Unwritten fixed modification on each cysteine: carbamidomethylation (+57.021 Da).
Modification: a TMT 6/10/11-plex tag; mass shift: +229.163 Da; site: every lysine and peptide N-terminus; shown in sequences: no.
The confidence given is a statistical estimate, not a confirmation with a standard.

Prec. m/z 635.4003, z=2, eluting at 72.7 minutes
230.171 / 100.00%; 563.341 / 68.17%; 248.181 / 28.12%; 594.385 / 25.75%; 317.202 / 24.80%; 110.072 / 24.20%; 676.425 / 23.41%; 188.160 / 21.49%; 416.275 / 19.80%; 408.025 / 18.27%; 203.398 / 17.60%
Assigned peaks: 594.385 y3; 317.202 b1; 416.275 b2; 563.341 b3; 676.425 b4; 230.171 intact tag
Peptide: SVFIFAK
Chance of being right: 99%
Calculated monoisotopic mass: 1268.7898 Da
Precursor mass error: -3.0 ppm
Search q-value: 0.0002
Residues the ladder does not order: F5-K7

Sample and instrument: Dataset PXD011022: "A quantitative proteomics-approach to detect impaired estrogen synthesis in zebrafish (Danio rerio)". Species sampled: Danio rerio. Tissue homogenized in urea/thiourea/CHAPS/TEAB; TCEP reduction, iodoacetamide alkylation, overnight trypsin digestion; TMT-6plex labelling and pooling; nanoLC gradient 5–95% acetonitrile, data-dependent acquisition on Q Exactive. Sample details: material: testis; time: 21 days exposure. Proteins were cut into peptides with trypsin. Instrument | Q Exactive.